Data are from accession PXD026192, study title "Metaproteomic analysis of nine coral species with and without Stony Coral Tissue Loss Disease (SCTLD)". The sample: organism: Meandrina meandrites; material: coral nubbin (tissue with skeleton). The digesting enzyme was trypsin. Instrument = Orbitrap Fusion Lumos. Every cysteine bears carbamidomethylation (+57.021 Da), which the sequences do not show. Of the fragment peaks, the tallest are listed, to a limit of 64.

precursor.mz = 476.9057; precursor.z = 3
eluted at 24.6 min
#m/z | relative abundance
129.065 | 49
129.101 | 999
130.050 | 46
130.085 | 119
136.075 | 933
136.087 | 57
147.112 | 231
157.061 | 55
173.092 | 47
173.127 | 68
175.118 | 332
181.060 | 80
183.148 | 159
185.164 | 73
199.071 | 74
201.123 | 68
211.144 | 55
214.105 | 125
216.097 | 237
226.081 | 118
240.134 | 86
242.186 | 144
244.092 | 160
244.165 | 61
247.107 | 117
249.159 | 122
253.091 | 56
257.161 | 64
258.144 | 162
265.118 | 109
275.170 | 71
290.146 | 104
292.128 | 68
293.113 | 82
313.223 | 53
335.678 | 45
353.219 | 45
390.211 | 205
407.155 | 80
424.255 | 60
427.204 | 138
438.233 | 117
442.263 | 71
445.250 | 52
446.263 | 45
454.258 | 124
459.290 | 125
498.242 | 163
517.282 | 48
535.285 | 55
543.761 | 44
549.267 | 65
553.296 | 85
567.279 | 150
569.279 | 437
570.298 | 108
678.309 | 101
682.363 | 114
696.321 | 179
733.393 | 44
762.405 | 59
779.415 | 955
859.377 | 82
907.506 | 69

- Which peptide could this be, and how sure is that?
  1. KLAEQYEEYQK	confident

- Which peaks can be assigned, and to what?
  y1-H2O = 129.101; y1-NH3 = 130.085; Y immonium = 136.075; y1 = 147.112; b2 = 242.186; y2-H2O = 257.161; y2-NH3 = 258.144; y2 = 275.170; b3 = 313.223; b4-H2O = 424.255; y3 = 438.233; b4 = 442.263; y4-H2O = 549.267; b5-NH3 = 553.296; y4 = 567.279; y5-H2O = 678.309; y5 = 696.321; b6 = 733.393; y6 = 859.377

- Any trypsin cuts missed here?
  1, C-terminal to K1.